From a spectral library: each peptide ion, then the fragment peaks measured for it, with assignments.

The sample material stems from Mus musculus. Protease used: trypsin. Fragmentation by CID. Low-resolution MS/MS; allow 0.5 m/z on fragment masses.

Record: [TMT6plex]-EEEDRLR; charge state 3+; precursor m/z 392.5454
158.11 <1>
175.11 <6> (y1)
214.29 <1>
221.08 <2>
222.77 <24> (y3²⁺)
241.96 <1>
248.24 <2>
249.18 <8>
270.28 <1>
271.74 <5>
280.31 <100> (y4²⁺)
288.28 <5> (y2)
320.24 <3>
323.28 <1>
335.93 <5>
344.82 <18> (y5²⁺)
355.11 <6>
357.34 <2>
359.25 <5> (b1)
360.59 <2>
361.69 <2>
362.36 <1>
365.29 <2>
366.25 <3>
369.16 <1>
371.28 <34>
372.96 <3>
375.03 <3>
377.01 <1>
378.31 <6>
382.66 <1>
383.72 <6>
385.12 <1>
386.62 <13> (p-H2O³⁺)
387.72 <1>
396.87 <2>
400.41 <2>
409.25 <6> (y6²⁺)
409.89 <1>
415.95 <1>
427.23 <2> (y3-NH3)
428.79 <10>
432.38 <4>
444.67 <13> (b5²⁺)
445.37 <2>
460.29 <2>
464.33 <23>
465.55 <1>
487.30 <3>
488.21 <13> (b2)
489.16 <2> (b2 13C)
501.14 <9> (b6²⁺)
502.18 <1>
509.62 <8>
510.50 <11>
511.38 <4>
542.25 <4>
579.91 <4>
589.26 <3> (a3)
616.28 <2>
617.24 <35> (b3)
618.28 <3> (b3 13C)
732.15 <6>
733.10 <1>
Estimated confidence: 0.99

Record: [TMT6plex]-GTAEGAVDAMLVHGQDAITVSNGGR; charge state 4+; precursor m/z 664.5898
345.69 <5>
402.92 <11> (y4)
404.05 <4> (y4 13C)
457.54 <6>
477.29 <5>
490.08 <41> (y5)
491.00 <7> (y5 13C)
514.04 <7>
554.81 <5>
563.58 <5>
566.73 <6>
576.15 <4>
589.11 <14> (y6)
590.19 <9>
594.78 <11>
608.13 <5>
614.31 <4>
617.95 <9>
618.63 <28>
623.34 <7>
627.44 <3>
628.18 <11>
631.43 <3>
634.46 <4>
636.31 <3>
638.14 <6>
640.54 <6>
643.24 <10>
644.24 <6>
645.19 <4>
646.47 <11>
647.21 <19> (y13-H2O²⁺ or y19³⁺)
649.88 <21>
651.54 <8>
653.07 <3>
653.98 <7>
656.07 <62> (y13²⁺)
658.38 <4>
659.19 <5>
659.79 <3>
673.28 <3>
683.90 <28>
690.08 <78> (y7)
709.61 <8>
716.81 <100>
722.85 <8>
739.15 <4>
741.02 <3>
741.89 <4>
745.80 <4>
751.08 <3>
751.91 <31>
759.03 <4>
803.19 <4> (y8)
808.72 <4>
827.60 <3>
868.07 <6>
891.41 <10> (b16²⁺)
911.57 <3>
920.81 <3> (y18²⁺)
927.19 <45> (b17²⁺)
983.48 <21> (b18²⁺)
984.30 <9>
1034.36 <3>
Estimated confidence: 0.99

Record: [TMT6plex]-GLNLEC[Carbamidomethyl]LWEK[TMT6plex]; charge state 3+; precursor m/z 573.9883
263.11 <2>
316.11 <4>
337.34 <5>
346.26 <20> (y3²⁺)
375.18 <1>
376.16 <45> (y1)
377.03 <6> (y1 13C)
378.50 <3> (b5²⁺)
402.53 <4>
403.20 <2>
454.14 <1>
458.73 <11> (b6²⁺)
469.65 <23>
473.85 <2>
482.58 <5> (y5²⁺)
483.60 <2>
487.18 <4> (y2-H2O)
494.11 <2>
501.13 <3>
503.14 <3>
504.13 <3>
505.10 <58> (y2)
506.11 <13> (y2 13C)
515.33 <38> (b7²⁺)
516.98 <3>
520.87 <2>
529.68 <31>
531.24 <2>
538.61 <9> (y6-NH3²⁺ or y6-H2O²⁺)
545.34 <3>
546.21 <2>
547.30 <5> (y6²⁺)
550.72 <2>
552.46 <2>
555.79 <7>
557.36 <1>
559.71 <6>
562.12 <1>
563.81 <3>
564.82 <10>
566.60 <2>
567.67 <4>
594.35 <9>
607.66 <7>
608.34 <100> (b8²⁺)
614.01 <2>
627.25 <2> (b4)
653.15 <3>
672.80 <55> (b9²⁺)
674.04 <2>
680.95 <2>
681.69 <3>
691.15 <23> (y3)
692.23 <7> (y3 13C)
694.09 <2>
728.92 <7>
756.17 <5> (b5)
804.29 <3> (y4)
825.30 <2>
849.12 <2>
916.22 <9> (b6)
1029.26 <26> (b7)
1030.25 <7> (b7 13C)
1031.27 <1>
Estimated confidence: 0.99